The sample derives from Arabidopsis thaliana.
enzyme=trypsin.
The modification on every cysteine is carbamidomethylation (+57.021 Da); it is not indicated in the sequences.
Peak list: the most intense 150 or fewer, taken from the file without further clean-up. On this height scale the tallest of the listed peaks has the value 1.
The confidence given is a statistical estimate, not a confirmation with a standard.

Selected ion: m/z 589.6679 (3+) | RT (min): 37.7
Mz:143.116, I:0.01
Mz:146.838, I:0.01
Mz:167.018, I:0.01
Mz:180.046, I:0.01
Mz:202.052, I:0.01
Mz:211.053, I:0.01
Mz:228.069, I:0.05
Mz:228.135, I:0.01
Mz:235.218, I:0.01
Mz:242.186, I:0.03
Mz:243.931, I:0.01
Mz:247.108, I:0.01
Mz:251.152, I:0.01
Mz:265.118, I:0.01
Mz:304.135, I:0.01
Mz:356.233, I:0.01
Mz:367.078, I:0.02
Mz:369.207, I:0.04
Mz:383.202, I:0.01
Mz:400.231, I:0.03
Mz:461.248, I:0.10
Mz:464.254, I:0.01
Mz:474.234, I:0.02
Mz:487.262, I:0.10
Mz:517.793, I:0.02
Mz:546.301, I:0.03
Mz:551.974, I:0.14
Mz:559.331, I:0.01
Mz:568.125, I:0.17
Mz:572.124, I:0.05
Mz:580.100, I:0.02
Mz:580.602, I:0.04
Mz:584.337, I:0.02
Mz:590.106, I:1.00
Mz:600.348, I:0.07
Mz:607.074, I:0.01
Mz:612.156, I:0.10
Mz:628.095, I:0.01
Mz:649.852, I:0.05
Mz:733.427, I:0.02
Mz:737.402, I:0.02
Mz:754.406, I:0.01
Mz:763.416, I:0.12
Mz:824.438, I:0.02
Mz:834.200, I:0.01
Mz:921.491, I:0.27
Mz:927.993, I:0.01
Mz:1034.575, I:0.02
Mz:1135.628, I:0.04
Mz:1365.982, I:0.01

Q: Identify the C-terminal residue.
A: Arginine, written R.

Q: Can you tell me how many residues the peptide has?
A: 17 residues in total.

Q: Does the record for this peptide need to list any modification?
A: None to report.

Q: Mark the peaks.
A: 400.231 y4+, 487.262 y5+ +S, 600.348 y6+ +L, 737.402 y7+ +H, 369.207 y7++, 824.438 y8+ +S, 921.491 y9+ +P, 461.248 y9++, 1034.575 y10+ +L, 517.793 y10++, 1135.628 y11+ +T, 649.852 y12++ +Y, 763.416 y15++ +GGI, 551.974 y16+++ +K, 242.186 b2+ +IK, 356.233 b4+ +GG, 733.427 b7+ +IYT, 584.337 b11++, 383.202 y4-NH3+, 754.406 y15-H2O++, 228.135 int GGI, 247.108 int YT-H2O, 251.152 int HL, 265.118 int YT

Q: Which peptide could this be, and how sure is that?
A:
- IKGGIYTLPSHLSPGAR, very high, 99%